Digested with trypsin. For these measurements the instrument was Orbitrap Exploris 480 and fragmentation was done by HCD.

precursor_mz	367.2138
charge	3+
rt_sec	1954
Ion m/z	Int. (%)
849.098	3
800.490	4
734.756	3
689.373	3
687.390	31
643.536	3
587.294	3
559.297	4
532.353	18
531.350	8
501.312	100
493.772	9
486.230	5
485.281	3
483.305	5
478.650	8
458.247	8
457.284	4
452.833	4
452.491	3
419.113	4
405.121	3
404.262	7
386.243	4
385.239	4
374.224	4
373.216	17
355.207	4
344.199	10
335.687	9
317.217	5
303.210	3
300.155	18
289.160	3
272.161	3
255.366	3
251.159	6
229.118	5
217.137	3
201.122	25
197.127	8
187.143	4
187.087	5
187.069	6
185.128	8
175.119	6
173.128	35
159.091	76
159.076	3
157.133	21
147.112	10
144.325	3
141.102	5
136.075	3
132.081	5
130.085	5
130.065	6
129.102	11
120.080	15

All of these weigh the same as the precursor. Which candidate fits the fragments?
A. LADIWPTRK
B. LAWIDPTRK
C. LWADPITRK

Option A: LADIWPTRK. b and y ions that find a matching peak: 10 for A, 8 for B and 5 for C.

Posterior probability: 0.99
Peak labels:
- 129.102: y1-H2O
- 130.085: y1-NH3
- 147.112: y1
- 157.133: a2
- 159.076: int(AD-CO)
- 159.091: imm(W)
- 185.128: b2
- 187.069: int(AD)
- 201.122: int(DI-CO)
- 229.118: int(DI)
- 251.159: y4++
- 272.161: a3
- 300.155: b3
- 303.210: y2
- 335.687: y5-NH3++
- 344.199: y5++
- 355.207: int(PTR)
- 404.262: y3
- 483.305: y4-H2O
- 486.230: int(ADIW)
- 493.772: y8++
- 501.312: y4
- 687.390: y5